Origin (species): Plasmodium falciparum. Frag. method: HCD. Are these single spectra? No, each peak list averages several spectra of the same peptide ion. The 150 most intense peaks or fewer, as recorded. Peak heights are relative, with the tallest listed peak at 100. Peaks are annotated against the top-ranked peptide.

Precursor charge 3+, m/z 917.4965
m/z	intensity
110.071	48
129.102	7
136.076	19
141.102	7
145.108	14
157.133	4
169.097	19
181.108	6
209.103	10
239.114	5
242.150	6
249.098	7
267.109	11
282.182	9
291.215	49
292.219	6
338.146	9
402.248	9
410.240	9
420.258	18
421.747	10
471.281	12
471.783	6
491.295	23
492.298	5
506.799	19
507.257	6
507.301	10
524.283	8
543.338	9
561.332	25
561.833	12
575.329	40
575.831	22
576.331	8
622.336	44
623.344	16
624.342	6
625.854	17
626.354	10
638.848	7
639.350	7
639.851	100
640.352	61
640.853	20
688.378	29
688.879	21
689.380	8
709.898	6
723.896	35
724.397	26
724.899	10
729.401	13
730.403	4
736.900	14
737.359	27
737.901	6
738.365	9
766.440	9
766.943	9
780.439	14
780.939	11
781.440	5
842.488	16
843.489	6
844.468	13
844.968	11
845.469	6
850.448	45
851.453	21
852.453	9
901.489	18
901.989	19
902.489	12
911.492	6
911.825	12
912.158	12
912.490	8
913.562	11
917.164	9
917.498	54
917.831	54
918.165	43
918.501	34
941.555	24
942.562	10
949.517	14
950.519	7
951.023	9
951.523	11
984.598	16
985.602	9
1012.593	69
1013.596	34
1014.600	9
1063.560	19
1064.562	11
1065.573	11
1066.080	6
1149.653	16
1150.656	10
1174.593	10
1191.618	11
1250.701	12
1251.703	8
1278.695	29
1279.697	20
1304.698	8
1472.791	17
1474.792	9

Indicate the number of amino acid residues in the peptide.
Residue count: 22.

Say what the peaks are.
* 110.07 = immonium H
* 141.10 = int(PA-CO)
* 145.11 = intact tag
* 169.10 = int(PA)
* 181.11 = int(AH-CO)
* 209.10 = int(AH)
* 239.11 = int(HE-CO)
* 242.15 = int(IQ)
* 249.10 = int(HE-H2O)
* 267.11 = int(HE)
* 282.18 = int(PAI)
* 291.22 = y1+
* 292.22 = y1+ isotope
* 338.15 = int(AHE)
* 402.25 = y2-H2O+
* 410.24 = int(PAIQ)
* 420.26 = y2+
* 421.75 = b6++
* 471.28 = b7++
* 471.78 = b7++ isotope
* 491.30 = y3+
* 492.30 = y3+ isotope
* 506.80 = b8++
* 507.30 = b8++ isotope
* 524.28 = int(PAIQN)
* 543.34 = b3+
* 575.33 = b9++
* 575.83 = b9++ isotope
* 576.33 = b9++ 2nd isotope
* 622.34 = y4+
* 623.34 = int(PAIQNV)
* 624.34 = int(PAIQNV) isotope
* 639.85 = b10++
* 640.35 = b10++ isotope
* 640.85 = b10++ 2nd isotope
* 688.38 = b11++
* 688.88 = b11++ isotope
* 689.38 = b11++ 2nd isotope
* 723.90 = b12++
* 724.40 = b12++ isotope
* 724.90 = b12++ 2nd isotope
* 729.40 = b5+
* 730.40 = b5+ isotope
* 736.90 = y12++
* 737.36 = y5+
* 738.37 = y5+ isotope
* 780.44 = b13++
* 780.94 = b13++ isotope
* 781.44 = b13++ 2nd isotope
* 842.49 = b6+
* 843.49 = b6+ isotope
* 844.47 = b14++
* 844.97 = b14++ isotope
* 845.47 = b14++ 2nd isotope
* 850.45 = y6+
* 851.45 = y6+ isotope
* 852.45 = y6+ 2nd isotope
* 901.49 = b15++
* 901.99 = b15++ isotope
* 902.49 = b15++ 2nd isotope
* 911.49 = prec-H2O+++
* 911.83 = prec-NH3+++
* 912.16 = prec-NH3+++ isotope
* 912.49 = prec-NH3+++ 2nd isotope
* 913.56 = a7+
* 917.50 = prec+++
* 917.83 = prec+++ isotope
* 918.17 = prec+++ 2nd isotope
* 918.50 = prec+++ 3rd isotope
* 941.56 = b7+
* 942.56 = b7+ isotope
* 949.52 = y7+
* 950.52 = y7+ isotope
* 984.60 = a8+
* 985.60 = a8+ isotope
* 1012.59 = b8+
* 1013.60 = b8+ isotope
* 1014.60 = b8+ 2nd isotope
* 1063.56 = y8+
* 1064.56 = y8+ isotope
* 1065.57 = y8+ 2nd isotope
* 1149.65 = b9+
* 1150.66 = b9+ isotope
* 1174.59 = y9-NH3+
* 1191.62 = y9+
* 1250.70 = a10+
* 1251.70 = a10+ isotope
* 1278.70 = b10+
* 1279.70 = b10+ isotope
* 1304.70 = y10+
* 1472.79 = y12+

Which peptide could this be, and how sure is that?
[iTRAQ4plex]-RLEGELVAHEPAIQNVLDMAEK[iTRAQ4plex] - confident, 99%

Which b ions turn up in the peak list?
b3, b5, b6, b7, b8, b9, b10, b11, b12, b13, b14 and b15.